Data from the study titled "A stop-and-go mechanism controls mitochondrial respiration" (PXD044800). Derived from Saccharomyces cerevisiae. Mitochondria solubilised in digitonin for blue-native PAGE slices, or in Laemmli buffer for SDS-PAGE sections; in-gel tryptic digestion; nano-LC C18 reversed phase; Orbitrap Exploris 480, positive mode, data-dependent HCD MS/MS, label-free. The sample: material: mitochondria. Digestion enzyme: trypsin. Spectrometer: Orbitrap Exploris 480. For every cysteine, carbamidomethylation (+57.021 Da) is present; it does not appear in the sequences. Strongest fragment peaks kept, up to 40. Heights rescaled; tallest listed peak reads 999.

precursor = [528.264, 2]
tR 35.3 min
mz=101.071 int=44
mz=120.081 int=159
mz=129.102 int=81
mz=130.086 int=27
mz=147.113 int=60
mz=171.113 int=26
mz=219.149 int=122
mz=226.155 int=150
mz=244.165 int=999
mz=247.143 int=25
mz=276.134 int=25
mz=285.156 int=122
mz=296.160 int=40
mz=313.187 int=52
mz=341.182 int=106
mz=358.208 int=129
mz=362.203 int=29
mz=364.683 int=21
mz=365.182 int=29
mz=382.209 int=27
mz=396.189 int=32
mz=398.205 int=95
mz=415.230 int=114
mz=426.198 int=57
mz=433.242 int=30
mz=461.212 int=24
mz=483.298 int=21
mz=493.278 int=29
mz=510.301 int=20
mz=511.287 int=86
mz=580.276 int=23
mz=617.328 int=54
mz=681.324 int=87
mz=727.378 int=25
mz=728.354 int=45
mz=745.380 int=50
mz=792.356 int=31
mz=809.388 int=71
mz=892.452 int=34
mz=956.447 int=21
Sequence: VFQTM[Oxidation]ASGAK [confident, 99%]
Taxon: Saccharomyces cerevisiae
Measured neutral mass: 1054.513 Da
Fragment assignments:
mz=101.071 int=44 Q immonium
mz=120.081 int=159 F immonium
mz=129.102 int=81 y(1)-18
mz=130.086 int=27 y(1)-17
mz=147.113 int=60 y(1)
mz=171.113 int=26 ?
mz=219.149 int=122 a(2)
mz=226.155 int=150 ?
mz=244.165 int=999 ?
mz=247.143 int=25 b(2)
mz=276.134 int=25 ?
mz=285.156 int=122 ?
mz=296.160 int=40 ?
mz=313.187 int=52 ?
mz=341.182 int=106 ?
mz=358.208 int=129 ?
mz=362.203 int=29 y(4)
mz=364.683 int=21 ?
mz=365.182 int=29 ?
mz=382.209 int=27 ?
mz=396.189 int=32 y(8)-18(2+)
mz=398.205 int=95 ?
mz=415.230 int=114 y(5)-18
mz=426.198 int=57 ?
mz=433.242 int=30 y(5)
mz=461.212 int=24 ?
mz=483.298 int=21 ?
mz=493.278 int=29 ?
mz=510.301 int=20 ?
mz=511.287 int=86 ?
mz=580.276 int=23 y(6)
mz=617.328 int=54 y(7)-64
mz=681.324 int=87 y(7)
mz=727.378 int=25 ?
mz=728.354 int=45 ?
mz=745.380 int=50 y(8)-64
mz=792.356 int=31 y(8)-17
mz=809.388 int=71 y(8)
mz=892.452 int=34 y(9)-64
mz=956.447 int=21 y(9)